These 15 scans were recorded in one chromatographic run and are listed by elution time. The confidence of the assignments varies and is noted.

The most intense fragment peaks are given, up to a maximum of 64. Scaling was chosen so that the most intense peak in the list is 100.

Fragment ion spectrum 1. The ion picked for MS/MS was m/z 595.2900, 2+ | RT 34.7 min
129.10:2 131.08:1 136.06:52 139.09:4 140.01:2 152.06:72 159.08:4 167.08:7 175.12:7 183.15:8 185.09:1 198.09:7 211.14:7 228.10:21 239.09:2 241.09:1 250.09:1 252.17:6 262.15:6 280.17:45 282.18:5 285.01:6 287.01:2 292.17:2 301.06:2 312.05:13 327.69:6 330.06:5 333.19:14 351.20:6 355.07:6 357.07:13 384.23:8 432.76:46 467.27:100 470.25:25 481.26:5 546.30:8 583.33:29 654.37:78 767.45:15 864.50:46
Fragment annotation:
y(1) +R: 175.12
y(2) +S: 262.15
y(3) +A: 333.19
y(4) +H: 470.25
y(5) +L: 583.33
y(5)^2+: 292.17
y(6) +A: 654.37
y(6)^2+: 327.69
y(7) +L: 767.45
y(7)^2+: 384.23
y(8) +P: 864.50
y(8)^2+: 432.76
b(2) +SA: 159.08
y(9)-98^2+: 467.27
b(3)-98: 228.10
a(2): 131.08
precursor-98^2+: 546.30
internal PL-28: 183.15
internal PL: 211.14
internal PLA: 282.18
First choice: SAS(ph)PLALHASR, probability 99%

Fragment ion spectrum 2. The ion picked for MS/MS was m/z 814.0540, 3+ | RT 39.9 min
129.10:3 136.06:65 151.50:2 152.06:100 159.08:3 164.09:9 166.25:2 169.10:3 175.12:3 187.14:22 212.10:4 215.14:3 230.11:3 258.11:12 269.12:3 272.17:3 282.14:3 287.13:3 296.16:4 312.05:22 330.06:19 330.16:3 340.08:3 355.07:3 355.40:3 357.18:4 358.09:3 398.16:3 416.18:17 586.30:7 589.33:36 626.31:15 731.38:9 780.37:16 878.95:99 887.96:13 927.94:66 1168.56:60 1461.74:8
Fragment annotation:
y(1) +R: 175.12
y(2) +P: 272.17
y(11): 1168.56
y(14)^2+ +PLT(ph): 780.37
y(17)^2+ +PPT: 927.94
b(2) +GT: 159.08
b(3) +Q: 287.13
b(4) +E: 416.18
y(12)-98^2+: 626.31
y(14)-98: 1461.74
y(14)-98^2+: 731.38
y(17)-98^2+: 878.95
b(3)-18: 269.12
b(4)-18: 398.16
internal AP: 169.10
internal TQ-18: 212.10
internal TQ: 230.11
internal QE: 258.11
internal PPT: 296.16
internal QEV: 357.18
First choice: GTQEVAPPTPLT(ph)PTSHTANTSPR, probability 85%

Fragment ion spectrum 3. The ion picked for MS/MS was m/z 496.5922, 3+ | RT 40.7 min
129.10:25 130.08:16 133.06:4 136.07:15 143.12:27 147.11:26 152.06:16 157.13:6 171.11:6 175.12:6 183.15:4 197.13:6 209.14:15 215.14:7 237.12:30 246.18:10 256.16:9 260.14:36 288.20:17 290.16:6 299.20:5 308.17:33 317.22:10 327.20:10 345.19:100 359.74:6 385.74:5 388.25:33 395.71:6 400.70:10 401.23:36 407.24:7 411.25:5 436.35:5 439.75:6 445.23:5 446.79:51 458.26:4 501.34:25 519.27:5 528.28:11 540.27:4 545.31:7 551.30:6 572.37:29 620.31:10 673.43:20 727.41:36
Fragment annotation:
y(1) +K: 147.11
y(2) +V: 246.18
y(3) +A: 317.22
y(4) +A: 388.25
y(5) +L: 501.34
y(6) +A: 572.37
y(7) +T: 673.43
y(8)^2+ +P: 385.74
b(2) +AV: 171.11
b(3) +H: 308.17
b(4) +V: 407.24
y(1)-18: 129.10
y(1)-17: 130.08
b(3)-18: 290.16
b(7)-98: 620.31
b(10)-98^2+: 445.23
a(2): 143.12
internal ALA: 256.16
internal ALAA: 327.20
First choice: AVHVSGS(ph)PTALAAVK, probability 90% or AVHVS(ph)GSPTALAAVK, probability 5%
Localization is not certain.

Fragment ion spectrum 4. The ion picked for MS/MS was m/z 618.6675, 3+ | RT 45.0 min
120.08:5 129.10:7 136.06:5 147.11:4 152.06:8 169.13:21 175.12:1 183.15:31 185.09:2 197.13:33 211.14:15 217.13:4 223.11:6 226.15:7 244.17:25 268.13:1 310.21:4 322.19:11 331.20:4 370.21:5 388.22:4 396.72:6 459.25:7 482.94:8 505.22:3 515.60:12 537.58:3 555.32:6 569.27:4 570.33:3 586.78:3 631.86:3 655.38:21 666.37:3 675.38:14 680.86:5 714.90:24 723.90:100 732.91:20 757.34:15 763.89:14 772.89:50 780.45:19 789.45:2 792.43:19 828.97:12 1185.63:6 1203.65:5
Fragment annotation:
y(1) +K: 147.11
y(2) +P: 244.17
y(3) +S: 331.20
y(4) +G: 388.22
y(5) +A: 459.25
y(7) +PV: 655.38
y(13)^2+: 680.86
y(15)^2+ +PS: 772.89
y(15)^3+: 515.60
b(2) +VP: 197.13
b(3) +L: 310.21
y(1)-18: 129.10
y(2)-18: 226.15
y(4)-18: 370.21
y(13)-98^2+: 631.86
y(14)-98^2+: 675.38
y(15)-98^2+: 723.90
y(15)-18^2+: 763.89
y(16)-98^2+: 780.45
y(17)-98^2+: 828.97
a(2): 169.13
internal PL-28: 183.15
internal PS: 185.09
internal PL: 211.14
internal PSTIR: 555.32
First choice: VPLPSTIRPAS(ph)PVAGSPK, probability 95%

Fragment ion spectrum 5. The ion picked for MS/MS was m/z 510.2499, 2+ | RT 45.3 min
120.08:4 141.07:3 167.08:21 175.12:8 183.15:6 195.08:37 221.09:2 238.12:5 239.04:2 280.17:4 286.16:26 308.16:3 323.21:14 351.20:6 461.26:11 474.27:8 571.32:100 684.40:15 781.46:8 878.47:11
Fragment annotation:
y(1) +R: 175.12
y(4) +GLE: 474.27
y(5) +P: 571.32
y(5)^2+: 286.16
y(6) +L: 684.40
y(7) +P: 781.46
b(2) +AS(ph): 239.04
b(2)-98: 141.07
b(3)-98: 238.12
b(4)-98: 351.20
precursor-98^2+: 461.26
First choice: AS(ph)PLPGLER, probability 99%

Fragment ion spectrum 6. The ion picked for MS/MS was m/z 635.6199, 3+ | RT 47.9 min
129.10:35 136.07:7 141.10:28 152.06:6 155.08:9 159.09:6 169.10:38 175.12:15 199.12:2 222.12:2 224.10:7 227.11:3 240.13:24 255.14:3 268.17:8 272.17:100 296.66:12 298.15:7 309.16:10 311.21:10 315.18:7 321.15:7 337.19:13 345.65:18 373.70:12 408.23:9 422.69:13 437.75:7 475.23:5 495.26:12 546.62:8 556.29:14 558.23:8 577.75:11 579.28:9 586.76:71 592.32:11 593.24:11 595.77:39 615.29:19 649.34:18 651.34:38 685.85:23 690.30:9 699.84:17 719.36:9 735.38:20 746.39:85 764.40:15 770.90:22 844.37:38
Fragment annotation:
y(1) +R: 175.12
y(5): 593.24
y(6) +P: 690.30
y(6)^2+: 345.65
y(8) +PG: 844.37
y(8)^2+: 422.69
y(5)-98: 495.26
y(6)-98: 592.32
y(6)-98^2+: 296.66
y(7)-98: 649.34
y(8)-98: 746.39
y(8)-98^2+: 373.70
b(2)-18: 155.08
internal AAP: 240.13
First choice: TASPAPHAAPC(cam)PGPPPGS(ph)R, probability 90%

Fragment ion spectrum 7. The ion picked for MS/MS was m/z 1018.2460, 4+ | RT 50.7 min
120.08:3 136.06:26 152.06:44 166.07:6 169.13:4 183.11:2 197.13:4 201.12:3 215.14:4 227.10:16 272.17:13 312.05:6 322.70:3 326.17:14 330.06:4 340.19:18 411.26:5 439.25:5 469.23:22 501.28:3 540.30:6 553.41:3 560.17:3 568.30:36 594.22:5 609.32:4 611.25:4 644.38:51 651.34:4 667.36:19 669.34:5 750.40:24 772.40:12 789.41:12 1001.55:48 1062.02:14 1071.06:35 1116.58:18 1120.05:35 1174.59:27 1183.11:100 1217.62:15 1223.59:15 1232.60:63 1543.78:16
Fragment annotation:
y(2) +PR: 272.17
y(5) +PFK: 644.38
y(5)^2+: 322.70
y(9): 1001.55
y(9)^2+: 501.28
y(10) +N(deam): 1116.58
y(11) +T: 1217.62
y(14) +PTQ: 1543.78
y(14)^2+: 772.40
b(2) +VP: 197.13
b(3) +E: 326.17
b(4) +I: 439.25
b(5) +E: 568.30
b(6) +V: 667.36
y(20)-18^2+: 1071.06
b(7)-98: 750.40
a(2): 169.13
a(5): 540.30
internal PE: 227.10
internal PEI: 340.19
internal PEIE: 469.23
immonium F: 120.08
First choice: VPEIEVT(ph)VEGPNNNNPQTSAVRTPTQTN(deam)GSNVPFKPR, probability 90%

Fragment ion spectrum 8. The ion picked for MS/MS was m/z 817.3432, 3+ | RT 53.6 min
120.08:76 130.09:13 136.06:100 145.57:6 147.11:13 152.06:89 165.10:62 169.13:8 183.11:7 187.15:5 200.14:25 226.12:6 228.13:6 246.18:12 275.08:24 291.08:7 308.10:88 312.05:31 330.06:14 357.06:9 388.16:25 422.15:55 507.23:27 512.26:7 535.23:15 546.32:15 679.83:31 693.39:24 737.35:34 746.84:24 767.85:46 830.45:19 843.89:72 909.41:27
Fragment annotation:
y(1) +K: 147.11
y(2) +V: 246.18
y(5) +SNV: 546.32
y(6) +F: 693.39
y(7) +H: 830.45
y(12)^2+: 679.83
y(13)^2+ +N(deam): 737.35
b(2) +FC(cam): 308.10
b(3) +N: 422.15
b(4) +I: 535.23
y(1)-17: 130.09
y(16)-98^2+: 843.89
y(17)-98^2+: 909.41
a(4): 507.23
internal NI-28: 200.14
internal NI: 228.13
internal C(cam)N: 275.08
internal C(cam)NI: 388.16
immonium F: 120.08
First choice: FC(cam)NIMGS(ph)SN(deam)GVDQEHFSNVVK, probability 90%

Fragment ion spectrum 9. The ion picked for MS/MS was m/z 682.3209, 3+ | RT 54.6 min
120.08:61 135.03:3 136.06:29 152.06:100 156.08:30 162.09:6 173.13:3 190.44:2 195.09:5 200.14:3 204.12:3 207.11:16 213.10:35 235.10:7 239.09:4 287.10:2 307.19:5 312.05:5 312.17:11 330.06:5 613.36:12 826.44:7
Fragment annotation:
y(1) +H: 156.08
y(2) +G: 213.10
y(3) +V: 312.17
y(8): 826.44
y(2)-18: 195.09
a(2): 207.11
immonium F: 120.08
First choice: FSNIS(ph)PENHISLTNVVGH, probability 50% or FS(ph)NISPENHISLTNVVGH, probability 5%
Localization is not certain.

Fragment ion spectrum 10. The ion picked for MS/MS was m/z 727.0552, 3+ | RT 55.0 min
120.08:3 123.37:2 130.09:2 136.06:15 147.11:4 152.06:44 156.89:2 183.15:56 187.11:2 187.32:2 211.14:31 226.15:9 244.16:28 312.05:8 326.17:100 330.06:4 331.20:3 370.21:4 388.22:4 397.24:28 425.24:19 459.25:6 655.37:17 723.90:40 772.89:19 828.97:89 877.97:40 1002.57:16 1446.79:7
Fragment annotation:
y(1) +K: 147.11
y(2) +P: 244.16
y(3) +S: 331.20
y(4) +G: 388.22
y(5) +A: 459.25
y(7) +PV: 655.37
y(15)^2+: 772.89
y(17)^2+ +PL: 877.97
b(2) +PL: 211.14
b(3) +D: 326.17
b(4) +V: 425.24
y(1)-17: 130.09
y(2)-18: 226.15
y(4)-18: 370.21
y(15)-98: 1446.79
y(15)-98^2+: 723.90
y(17)-98^2+: 828.97
a(2): 183.15
a(4): 397.24
First choice: PLDVPLPSTIRPAS(ph)PVAGSPK, probability 80% or PLDVPLPS(ph)TIRPASPVAGSPK, probability 10%
Localization is not certain.

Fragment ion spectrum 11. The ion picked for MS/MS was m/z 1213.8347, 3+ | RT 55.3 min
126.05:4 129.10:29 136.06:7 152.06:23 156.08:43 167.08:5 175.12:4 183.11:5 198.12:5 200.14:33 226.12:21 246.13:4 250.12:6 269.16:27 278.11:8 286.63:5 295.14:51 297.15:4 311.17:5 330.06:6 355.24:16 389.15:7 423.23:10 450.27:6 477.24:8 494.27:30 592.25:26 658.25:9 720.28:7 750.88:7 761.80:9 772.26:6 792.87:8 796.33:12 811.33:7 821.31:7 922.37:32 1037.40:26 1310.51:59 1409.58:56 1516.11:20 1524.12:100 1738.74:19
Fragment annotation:
y(1) +H: 156.08
y(2) +L: 269.16
y(5) +NC(cam)D: 658.25
y(6) +Y: 821.31
y(7) +T: 922.37
y(8) +D: 1037.40
y(10) +C(cam)L: 1310.51
y(11) +V: 1409.58
b(2) +AK: 200.14
b(5) +S(ph)PQ: 592.25
y(13)-18^2+: 796.33
y(25)-17^2+: 1516.11
b(2)-17: 183.11
b(5)-98: 494.27
internal PQ-28: 198.12
internal PQ: 226.12
internal YN-28: 250.12
internal YN: 278.11
internal C(cam)LD: 389.15
First choice: AKS(ph)PQPPVEEEDEHFDDTVVC(cam)LDTYNC(cam)DLH, probability 90%

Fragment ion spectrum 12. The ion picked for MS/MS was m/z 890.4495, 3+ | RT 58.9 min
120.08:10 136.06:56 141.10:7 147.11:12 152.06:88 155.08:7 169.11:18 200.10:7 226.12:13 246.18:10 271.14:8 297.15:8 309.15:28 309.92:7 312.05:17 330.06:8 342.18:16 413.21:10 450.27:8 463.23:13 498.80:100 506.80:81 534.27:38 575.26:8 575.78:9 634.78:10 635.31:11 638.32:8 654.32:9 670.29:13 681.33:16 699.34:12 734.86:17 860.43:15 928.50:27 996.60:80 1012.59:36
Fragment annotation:
y(1) +K: 147.11
y(2) +V: 246.18
y(10): 1012.59
y(10)^2+: 506.80
b(3) +GAA: 200.10
b(4) +A: 271.14
b(5) +A: 342.18
b(6) +A: 413.21
b(9) +TGQ: 699.34
b(9)-18: 681.33
internal PAG: 226.12
internal APAG: 297.15
First choice: GAAAAATGQPGTAPAGT(ph)PGAPPLAGM(ox)AIVK as its M+1 isotope, probability 80% or GAAAAATGQPGT(ph)APAGTPGAPPLAGM(ox)AIVK as its M+1 isotope, probability 5%
Localization is not certain.

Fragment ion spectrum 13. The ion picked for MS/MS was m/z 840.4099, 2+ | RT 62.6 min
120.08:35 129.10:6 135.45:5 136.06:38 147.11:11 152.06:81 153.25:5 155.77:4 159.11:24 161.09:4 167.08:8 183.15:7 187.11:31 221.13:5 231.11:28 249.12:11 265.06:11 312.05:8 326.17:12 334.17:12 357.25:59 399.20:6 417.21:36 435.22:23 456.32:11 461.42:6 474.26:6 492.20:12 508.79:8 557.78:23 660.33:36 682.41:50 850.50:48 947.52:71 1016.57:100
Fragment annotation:
y(1) +K: 147.11
y(3) +PL: 357.25
y(4) +V: 456.32
y(6) +PE: 682.41
y(8) +PA: 850.50
y(10)^2+ +PS(ph): 557.78
b(2) +SV: 187.11
b(3) +F: 334.17
b(4) +T: 435.22
y(1)-18: 129.10
y(10)-98: 1016.57
y(10)-98^2+: 508.79
b(4)-18: 417.21
a(2): 159.11
internal FT-28: 221.13
internal FT-18: 231.11
internal FT: 249.12
internal PS(ph): 265.06
internal PEV: 326.17
immonium F: 120.08
First choice: SVFTMPS(ph)PAPEVPLK, probability 99%

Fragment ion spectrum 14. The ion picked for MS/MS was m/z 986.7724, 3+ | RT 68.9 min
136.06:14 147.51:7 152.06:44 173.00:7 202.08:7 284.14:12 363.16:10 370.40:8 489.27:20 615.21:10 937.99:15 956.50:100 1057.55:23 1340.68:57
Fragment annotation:
y(5): 489.27
y(9): 956.50
y(10) +T: 1057.55
y(12) +PW: 1340.68
b(2) +SN: 202.08
internal PW: 284.14
First choice: SNMTNFLC(cam)PSS(ph)PTTPWTPELQGPTSK, probability 30% or SNMTNFLC(cam)PSSPTT(ph)PWTPELQGPTSK, probability 10% or SNMTNFLC(cam)PS(ph)SPTTPWTPELQGPTSK, probability 10% or SNMT(ph)NFLC(cam)PSSPTTPWTPELQGPTSK, probability 5%
Localization is not certain.

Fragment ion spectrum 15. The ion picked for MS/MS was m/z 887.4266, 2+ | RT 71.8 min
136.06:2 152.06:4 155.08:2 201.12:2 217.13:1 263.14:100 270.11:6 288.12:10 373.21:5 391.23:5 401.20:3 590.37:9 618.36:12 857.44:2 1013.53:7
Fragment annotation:
y(2) +PF: 263.14
b(3) +ATD: 288.12
b(4) +I: 401.20
b(2)-18: 155.08
b(3)-18: 270.11
a(4): 373.21
internal PPPV: 391.23
First choice: ATDIPASAS(ph)PPPVAGVPF, probability 55%

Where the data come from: The sample comes from Homo sapiens. Digestion of the proteins employed trypsin. Instrument: Q Exactive Plus.